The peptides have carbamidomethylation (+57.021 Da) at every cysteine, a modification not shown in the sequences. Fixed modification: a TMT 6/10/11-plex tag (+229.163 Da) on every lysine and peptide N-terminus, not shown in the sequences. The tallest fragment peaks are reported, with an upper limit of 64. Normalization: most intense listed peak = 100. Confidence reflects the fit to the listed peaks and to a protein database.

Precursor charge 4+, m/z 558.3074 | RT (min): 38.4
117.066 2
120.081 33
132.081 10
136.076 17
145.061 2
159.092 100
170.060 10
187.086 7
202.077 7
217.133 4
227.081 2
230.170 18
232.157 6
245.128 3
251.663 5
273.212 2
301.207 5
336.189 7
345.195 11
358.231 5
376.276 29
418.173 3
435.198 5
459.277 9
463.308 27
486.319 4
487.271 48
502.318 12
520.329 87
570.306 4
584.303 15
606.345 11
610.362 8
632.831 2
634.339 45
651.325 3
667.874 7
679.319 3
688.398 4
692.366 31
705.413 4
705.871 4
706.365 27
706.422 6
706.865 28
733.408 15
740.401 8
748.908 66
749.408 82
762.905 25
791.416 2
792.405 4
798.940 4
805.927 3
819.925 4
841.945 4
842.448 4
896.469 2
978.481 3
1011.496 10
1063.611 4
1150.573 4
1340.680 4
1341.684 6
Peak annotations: y(1) 376.276, y(2) 463.308, y(2)++ 232.157, y(3) 520.329, y(7) 1063.611, y(8)++ 610.362, y(9)++ 667.874, y(10)++ 749.408, y(11)++ 798.940, b(1) 301.207, b(2) 358.231, b(3) 487.271, b(4) 634.339, b(5) 733.408, b(6) 896.469, b(7) 1011.496, b(8)++ 584.303, b(9)++ 632.831, b(10)++ 706.365, b(11)++ 762.905, y(3)-H2O 502.318, y(3)-H2O++ 251.663, y(4)-H2O 688.398, y(4)-NH3++ 345.195, y(10)-H2O++ 740.401, b(8)-NH3 1150.573, a(1) 273.212, a(3) 459.277, a(4) 606.345, a(5) 705.413, GS-CO internal 117.066, GS internal 145.061, PF-CO internal 217.133, PF internal 245.128, YDR internal 435.198, immonium F 120.081, immonium Y 136.076, immonium W 159.092, intact tag 230.170, b(10)++ 13C 706.865
Top candidate: AGEFVYDRPFLWGSK (0.99)
Formula: C101[13C]8H158N22[15N]2O26; Theoretical neutral mass: 2229.1988 Da; Precursor error: +0.7 ppm; Explained intensity: 78%; Bonds covered: 14 of 14; Precursor neutral mass: 2229.200 Da; Stretches of unproven order: none

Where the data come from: Organism: Chryseobacterium sp. P567. Recorded for this sample: strain: WX1; material: cells; time: 24 h; medium: doxycycline degradation medium. Protease: trypsin. Tandem mass spectra were obtained on Orbitrap Exploris 480 by means of HCD fragmentation.